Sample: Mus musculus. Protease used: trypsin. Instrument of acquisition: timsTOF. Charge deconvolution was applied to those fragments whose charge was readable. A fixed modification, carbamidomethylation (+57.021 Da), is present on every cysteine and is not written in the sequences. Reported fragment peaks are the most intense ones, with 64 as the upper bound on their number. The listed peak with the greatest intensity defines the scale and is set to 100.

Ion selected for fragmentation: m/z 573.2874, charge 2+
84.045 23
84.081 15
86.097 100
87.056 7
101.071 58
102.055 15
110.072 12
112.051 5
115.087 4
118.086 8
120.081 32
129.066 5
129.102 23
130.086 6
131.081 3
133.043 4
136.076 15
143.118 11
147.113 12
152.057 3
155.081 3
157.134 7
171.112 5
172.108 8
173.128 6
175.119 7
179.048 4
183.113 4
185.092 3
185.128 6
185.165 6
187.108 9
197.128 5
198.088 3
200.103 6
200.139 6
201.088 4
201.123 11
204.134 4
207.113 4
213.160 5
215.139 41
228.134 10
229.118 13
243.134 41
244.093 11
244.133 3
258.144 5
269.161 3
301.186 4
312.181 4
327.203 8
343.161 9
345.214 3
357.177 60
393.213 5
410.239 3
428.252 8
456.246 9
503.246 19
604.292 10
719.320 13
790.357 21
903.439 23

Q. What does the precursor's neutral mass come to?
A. Mass (neutral) 1144.560 Da, computed as (m/z − 1.00728) × 2.

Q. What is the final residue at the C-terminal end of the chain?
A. Lysine (K)

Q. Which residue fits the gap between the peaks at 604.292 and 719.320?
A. The gap amounts to 115.028; the matching residue is aspartate (D) at residue mass 115.027.

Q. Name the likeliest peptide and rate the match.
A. LEIADTPSGDK [confident, 99%]

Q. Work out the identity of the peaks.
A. y1 at 147.113, y5 at 503.246, y6 at 604.292, y7 at 719.320, y8 at 790.357, y9 at 903.439, b2 at 243.134, y1-H2O at 129.102, y1-NH3 at 130.086, a2 at 215.139, TPSG internal at 343.161, immonium E-H2O at 84.045, immonium K-NH3 at 84.081, immonium L/I at 86.097, immonium E at 102.055

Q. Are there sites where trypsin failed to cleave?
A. None.

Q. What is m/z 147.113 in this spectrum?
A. The signal at m/z 147.113 is annotated y1: the last residue (K), charge 1+.